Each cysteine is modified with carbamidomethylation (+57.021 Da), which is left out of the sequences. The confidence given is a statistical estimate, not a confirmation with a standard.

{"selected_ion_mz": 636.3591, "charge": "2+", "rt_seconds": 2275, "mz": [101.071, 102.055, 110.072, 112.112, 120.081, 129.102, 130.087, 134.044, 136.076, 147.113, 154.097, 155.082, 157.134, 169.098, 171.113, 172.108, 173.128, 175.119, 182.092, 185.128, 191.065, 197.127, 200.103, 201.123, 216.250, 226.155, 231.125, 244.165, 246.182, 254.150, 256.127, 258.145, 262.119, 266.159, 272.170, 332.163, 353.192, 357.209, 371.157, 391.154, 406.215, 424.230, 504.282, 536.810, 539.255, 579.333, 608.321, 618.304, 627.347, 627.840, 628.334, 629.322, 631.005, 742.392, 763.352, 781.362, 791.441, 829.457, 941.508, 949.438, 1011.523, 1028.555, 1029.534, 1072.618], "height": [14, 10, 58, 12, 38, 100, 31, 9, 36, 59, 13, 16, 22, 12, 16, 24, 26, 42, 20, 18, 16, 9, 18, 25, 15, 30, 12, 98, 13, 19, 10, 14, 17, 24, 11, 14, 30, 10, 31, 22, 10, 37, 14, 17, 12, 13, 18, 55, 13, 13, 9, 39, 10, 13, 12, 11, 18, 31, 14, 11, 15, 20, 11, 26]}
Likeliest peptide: QAPAIYLRDPK, probability 0.90
Chemical formula: C58H94N16O16; Theoretical neutral mass: 1270.7034 Da; Precursor neutral mass: 1270.704 Da; Residues whose order the peaks leave open: Q1-A2, P3-I5, Y6-D9
Peak annotations: a1 (101.071), y1-H2O (129.102), y1-NH3 (130.087), immonium Y (136.076), y1 (147.113), a2 (172.108), b2-H2O (182.092), b2 (200.103), y2-H2O (226.155), y2 (244.165), y9(2+) (536.810), p-NH3(2+) (627.840), y6 (791.441), b9-NH3 (1011.523), b9 (1028.555), y9 (1072.618)

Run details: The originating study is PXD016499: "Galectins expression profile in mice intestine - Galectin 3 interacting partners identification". Sample source (organism): Mus musculus. The sample: strain: C57BL/6; material: jejunum enterocytes. Digestion of the proteins employed trypsin. Fragmentation method: HCD.